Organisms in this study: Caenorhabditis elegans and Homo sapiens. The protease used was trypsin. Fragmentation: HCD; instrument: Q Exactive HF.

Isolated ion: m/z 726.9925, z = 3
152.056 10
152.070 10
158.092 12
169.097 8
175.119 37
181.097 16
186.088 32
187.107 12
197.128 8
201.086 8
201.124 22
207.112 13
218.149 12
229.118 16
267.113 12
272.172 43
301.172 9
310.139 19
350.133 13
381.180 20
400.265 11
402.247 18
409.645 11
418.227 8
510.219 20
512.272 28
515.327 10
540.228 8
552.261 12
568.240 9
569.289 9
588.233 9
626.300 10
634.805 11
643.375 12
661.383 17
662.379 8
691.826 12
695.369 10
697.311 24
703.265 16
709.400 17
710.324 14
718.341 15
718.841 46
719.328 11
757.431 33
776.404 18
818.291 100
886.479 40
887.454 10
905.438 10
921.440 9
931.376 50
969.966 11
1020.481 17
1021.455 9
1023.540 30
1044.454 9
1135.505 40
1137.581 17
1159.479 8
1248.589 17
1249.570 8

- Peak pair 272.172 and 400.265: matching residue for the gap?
  The residue matching the gap of 128.093 is lysine (K), residue mass 128.095.

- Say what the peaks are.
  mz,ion
175.119,y1
272.172,y2
400.265,y3
661.383,y5
776.404,y6
905.438,y7
1020.481,y8
1135.505,y9
1248.589,y10
588.233,b5
703.265,b6
818.291,b7
409.645,b7 2+
931.376,b8
1044.454,b9
1159.479,b10
158.092,y1-NH3
887.454,y7-H2O

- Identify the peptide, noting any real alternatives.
  SRNDDDDILDDEDNFKPR
Assignment confidence: 99%

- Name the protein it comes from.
  Uncharacterized protein (CELE_R04D3.3, Q21713, Caenorhabditis elegans), residues 305 to 322.

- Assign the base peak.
  At m/z 818.291: b7, corresponding to the first 7 residues (SRNDDDD), charge 1+.

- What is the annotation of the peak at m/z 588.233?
  The ion b5 gives the peak at m/z 588.233; it corresponds to the first 5 residues (SRNDD), charge 1+.